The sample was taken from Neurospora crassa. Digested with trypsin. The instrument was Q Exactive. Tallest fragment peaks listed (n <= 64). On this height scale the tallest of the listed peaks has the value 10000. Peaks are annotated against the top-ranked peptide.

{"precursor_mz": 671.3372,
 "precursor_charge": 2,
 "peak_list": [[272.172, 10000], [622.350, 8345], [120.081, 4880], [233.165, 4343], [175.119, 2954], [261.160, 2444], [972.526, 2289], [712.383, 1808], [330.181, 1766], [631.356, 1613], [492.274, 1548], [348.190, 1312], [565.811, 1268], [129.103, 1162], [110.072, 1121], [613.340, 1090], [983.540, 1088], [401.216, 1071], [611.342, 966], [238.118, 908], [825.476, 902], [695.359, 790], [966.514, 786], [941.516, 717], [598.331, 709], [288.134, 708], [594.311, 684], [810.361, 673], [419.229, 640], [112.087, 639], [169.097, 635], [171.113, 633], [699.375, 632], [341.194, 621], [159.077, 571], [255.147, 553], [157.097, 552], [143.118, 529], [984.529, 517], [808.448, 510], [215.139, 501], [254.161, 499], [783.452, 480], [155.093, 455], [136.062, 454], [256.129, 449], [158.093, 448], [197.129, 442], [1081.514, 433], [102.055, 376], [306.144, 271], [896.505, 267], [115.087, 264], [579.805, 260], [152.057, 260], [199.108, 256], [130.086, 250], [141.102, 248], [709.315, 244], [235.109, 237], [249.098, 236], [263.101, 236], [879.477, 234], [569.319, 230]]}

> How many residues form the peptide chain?
12 residues in total.

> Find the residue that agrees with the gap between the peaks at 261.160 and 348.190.
Gap of 87.030 observed, consistent with residue mass 87.032 for serine (S).

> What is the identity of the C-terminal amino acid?
It is arginine (R).

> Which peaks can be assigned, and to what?
175.119 is y1 +R | 272.172 is y2 +P | 709.315 is y6 | 810.361 is y7 +T | 1081.514 is y10 +SAL | 261.160 is b2 +LF | 348.190 is b3 +S | 419.229 is b4 +A | 158.093 is y1-NH3 | 254.161 is y2-H2O | 255.147 is y2-NH3 | 341.194 is y3-H3PO4 | 611.342 is y6-H3PO4 | 712.383 is y7-H3PO4 | 825.476 is y8-H3PO4 | 896.505 is y9-H3PO4 | 983.540 is y10-H3PO4 | 492.274 is y10-H3PO4^2 | 565.811 is y11-H3PO4^2 | 330.181 is b3-H2O | 401.216 is b4-H2O | 972.526 is b10-H3PO4 | 233.165 is a2 | 622.350 is p-H3PO4^2 | 159.077 is internal SA | 197.129 is internal LT-H2O | 215.139 is internal LT | 235.109 is internal FS | 288.134 is internal FSA-H2O | 306.144 is internal FSA | 112.087 is imm R-NH3 | 120.081 is imm F

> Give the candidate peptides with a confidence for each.
LFSALTGGRS[Phospho]PR, 0.99

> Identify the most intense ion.
The peak at m/z 272.172 is y2: the last 2 residues (PR), charge 1+.